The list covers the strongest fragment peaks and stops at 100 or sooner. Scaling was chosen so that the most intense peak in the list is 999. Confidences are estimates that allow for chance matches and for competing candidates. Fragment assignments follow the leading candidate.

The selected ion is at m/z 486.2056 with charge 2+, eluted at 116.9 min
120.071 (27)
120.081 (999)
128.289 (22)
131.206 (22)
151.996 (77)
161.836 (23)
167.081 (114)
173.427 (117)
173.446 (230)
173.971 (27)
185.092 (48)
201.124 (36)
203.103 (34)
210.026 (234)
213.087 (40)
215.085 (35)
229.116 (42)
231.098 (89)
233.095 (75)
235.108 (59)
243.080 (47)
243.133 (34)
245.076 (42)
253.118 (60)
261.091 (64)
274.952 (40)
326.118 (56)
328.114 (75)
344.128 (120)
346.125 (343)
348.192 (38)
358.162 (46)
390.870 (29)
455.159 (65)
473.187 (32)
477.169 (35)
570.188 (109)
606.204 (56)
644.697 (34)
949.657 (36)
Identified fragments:
ion	m/z
immonium F	120.081
int. TE-CO	203.103
int. TE-H2O	213.087
int. TE	231.098
a2	233.095
y2-H2O	235.108
b2-H2O	243.080
int. ED	245.076
y2	253.118
b2	261.091
int. TED-H2O	328.114
b3-H2O	344.128
int. TED	346.125
y3-H2O	348.192
int. EDL	358.162
b5	606.204
ID: EMTEDLFS - 90%
Elemental formula: C41H62N8O17S
Theoretical neutral mass: 970.3954 Da
Mass error: +1.3 ppm
Intensity explained: 59%
Cleavages seen: 3 of 7
Protein: X-linked retinitis pigmentosa GTPase regulator-interacting protein 1 (Rpgrip1, Q9EPQ2)
Taxon: Mus musculus
Measured neutral mass: 970.397 Da

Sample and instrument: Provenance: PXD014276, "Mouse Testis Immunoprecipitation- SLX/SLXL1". Sample: Mus musculus. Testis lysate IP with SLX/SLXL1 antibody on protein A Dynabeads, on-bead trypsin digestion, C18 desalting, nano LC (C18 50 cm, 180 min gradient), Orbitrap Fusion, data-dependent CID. Recorded for this sample: material: testis lysate; treatment: SLX/SLXL1 antibody immunoprecipitation. Cleavage enzyme: trypsin. Fragmented using HCD.